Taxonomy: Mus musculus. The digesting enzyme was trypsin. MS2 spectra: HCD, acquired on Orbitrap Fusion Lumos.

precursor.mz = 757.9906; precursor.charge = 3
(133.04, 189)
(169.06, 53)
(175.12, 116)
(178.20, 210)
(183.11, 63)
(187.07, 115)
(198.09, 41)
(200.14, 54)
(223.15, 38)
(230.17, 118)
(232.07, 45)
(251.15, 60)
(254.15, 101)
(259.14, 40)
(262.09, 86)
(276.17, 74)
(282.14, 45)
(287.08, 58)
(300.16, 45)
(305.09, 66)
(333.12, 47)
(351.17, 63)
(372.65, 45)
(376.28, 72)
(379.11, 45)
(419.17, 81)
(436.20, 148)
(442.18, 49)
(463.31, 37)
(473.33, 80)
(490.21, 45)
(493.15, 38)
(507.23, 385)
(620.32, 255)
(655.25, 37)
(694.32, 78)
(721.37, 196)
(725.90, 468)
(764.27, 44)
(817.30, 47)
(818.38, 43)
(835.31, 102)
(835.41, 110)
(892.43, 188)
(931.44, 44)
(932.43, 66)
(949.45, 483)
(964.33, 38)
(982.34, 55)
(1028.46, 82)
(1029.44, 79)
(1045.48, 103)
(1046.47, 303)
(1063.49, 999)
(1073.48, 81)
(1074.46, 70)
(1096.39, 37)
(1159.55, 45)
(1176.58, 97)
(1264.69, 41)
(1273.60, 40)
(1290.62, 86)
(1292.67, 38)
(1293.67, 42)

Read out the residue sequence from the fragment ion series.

At charge 3+, a precursor m/z of 757.9906 gives a neutral mass of 2270.950 Da.

From the C-terminus, the y series, with water plus one proton (19.018) as its origin:
y1 175.12: +156.10 = R
y2 276.17: +101.05 = T
y3 436.20: +160.03 = C(+57.02)
y4 507.23: +71.03 = A
y5 620.32: +113.09 = L/I
y6 721.37: +101.05 = T
y7 835.41: +114.04 = N
y8 892.43: +57.02 = G
y9 949.45: +57.02 = G
y10 1063.49: +114.04 = N
y11 1176.58: +113.09 = L/I
y12 1290.62: +114.04 = N
From the last y ion to the whole peptide (MH+): 981.34 = an unassigned stretch

In the b series, reading runs from the N-terminus and begins at a proton (1.007):
b? 187.07: +186.06 = a gap (could be W, or A + D, or E + G, in either order)
b? 300.16: +113.09 = L/I
b? 764.27: +464.11 = an unassigned stretch
b? 835.31: +71.04 = A
b? 982.34: +147.03 = M(+15.99)
b? 1096.39: +114.05 = N

Reading, N- to C-terminus: [186.06 Da]L[464.11 Da]AM(ox)NLNGGNTLAC(cam)TR (unresolved stretches are given as masses). L = Leu or Ile.

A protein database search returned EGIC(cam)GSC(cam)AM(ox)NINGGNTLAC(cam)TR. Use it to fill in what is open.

EG weighs 186.064, for the gap of 186.06.
C(cam)GSC(cam) weighs 464.115, for the gap of 464.11.
The whole peptide comes to 2270.950 Da, against 2270.950 measured.

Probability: 99%
Peak annotations:
mz,ion
175.12,y1
276.17,y2
436.20,y3
507.23,y4
620.32,y5
721.37,y6
835.41,y7
892.43,y8
949.45,y9
1063.49,y10
1176.58,y11
1290.62,y12
187.07,b2
300.16,b3
764.27,b7
835.31,b8
982.34,b9
1096.39,b10
259.14,y2-NH3
419.17,y3-NH3
490.21,y4-NH3
818.38,y7-NH3
931.44,y9-H2O
932.43,y9-NH3
1045.48,y10-H2O
1046.47,y10-NH3
1159.55,y11-NH3
1273.60,y12-NH3
169.06,b2-H2O
282.14,b3-H2O
442.18,b4-H2O
817.30,b8-H2O
964.33,b9-H2O
232.07,internal C(cam)A
262.09,internal M(ox)N
287.08,internal C(cam)GS-H2O
305.09,internal C(cam)GS
333.12,internal AM(ox)N
379.11,internal C(cam)AM(ox)
493.15,internal C(cam)AM(ox)N
133.04,immonium C(cam)